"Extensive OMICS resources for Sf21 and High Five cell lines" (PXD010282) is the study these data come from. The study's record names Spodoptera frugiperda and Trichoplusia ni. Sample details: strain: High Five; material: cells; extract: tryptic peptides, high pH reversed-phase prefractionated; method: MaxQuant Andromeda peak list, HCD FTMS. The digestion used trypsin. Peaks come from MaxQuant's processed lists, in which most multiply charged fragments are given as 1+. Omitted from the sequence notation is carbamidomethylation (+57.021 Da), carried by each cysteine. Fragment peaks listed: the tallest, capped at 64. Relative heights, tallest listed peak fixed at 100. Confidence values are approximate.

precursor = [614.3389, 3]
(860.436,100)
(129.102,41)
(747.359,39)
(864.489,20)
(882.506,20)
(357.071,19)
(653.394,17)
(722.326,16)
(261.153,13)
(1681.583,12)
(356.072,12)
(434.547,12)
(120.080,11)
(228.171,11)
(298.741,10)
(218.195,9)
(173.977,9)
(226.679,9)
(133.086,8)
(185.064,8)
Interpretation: KVPQTVQTVIDEELNK
Match confidence: 90%
Modifications: none
Chemical formula: C80H137N21O28
Calculated monoisotopic mass: 1839.9942 Da
Mass error: +0.4 ppm
Intensity explained: 66%
Bonds covered: 6 of 15
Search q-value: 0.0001
Protein's organism: Trichoplusia ni
Measured neutral mass: 1839.995 Da
Peak assignments:
ion	m/z
y2 +NK	261.153
y6	747.359
y7 +I	860.436
b2 +KV	228.171
b6	653.394
b8 +QT	882.506
y1-H2O	129.102
b8-H2O	864.489